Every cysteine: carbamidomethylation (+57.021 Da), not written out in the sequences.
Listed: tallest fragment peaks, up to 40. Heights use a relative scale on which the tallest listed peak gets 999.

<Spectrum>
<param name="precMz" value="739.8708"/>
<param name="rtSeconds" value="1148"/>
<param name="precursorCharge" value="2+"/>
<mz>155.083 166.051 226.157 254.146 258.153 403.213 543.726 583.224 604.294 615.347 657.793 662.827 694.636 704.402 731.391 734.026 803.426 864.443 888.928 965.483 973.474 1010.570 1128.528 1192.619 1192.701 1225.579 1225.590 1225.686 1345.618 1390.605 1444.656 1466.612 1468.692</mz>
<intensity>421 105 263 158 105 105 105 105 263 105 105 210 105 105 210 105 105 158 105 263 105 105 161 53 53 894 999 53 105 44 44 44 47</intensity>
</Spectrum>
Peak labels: y6 (704.402) | y8 (965.483) | y9 (1128.528) | y10 (1225.590) | y11²⁺ (662.827) | b2 (155.083) | b3 (254.146) | y10-H2O²⁺ (604.294) | a3 (226.157)
Proposed peptides: {"GPVPYTCTSVLER": 0.90}
Modifications: only the fixed ones
Molecular formula: C64H103N17O21S
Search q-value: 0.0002
Residues whose order the peaks leave open: G1-P2, T6-C7, T8-R13

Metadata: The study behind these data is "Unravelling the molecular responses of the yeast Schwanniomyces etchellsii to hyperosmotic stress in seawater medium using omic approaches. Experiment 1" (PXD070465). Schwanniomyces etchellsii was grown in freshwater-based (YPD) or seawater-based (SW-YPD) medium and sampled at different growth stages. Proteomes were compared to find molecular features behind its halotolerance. Sample details: organism: Schwanniomyces etchellsii; strain: CECT 11406; material: yeast cells. Protease: trypsin. Tandem mass spectra were obtained on TripleTOF 6600+.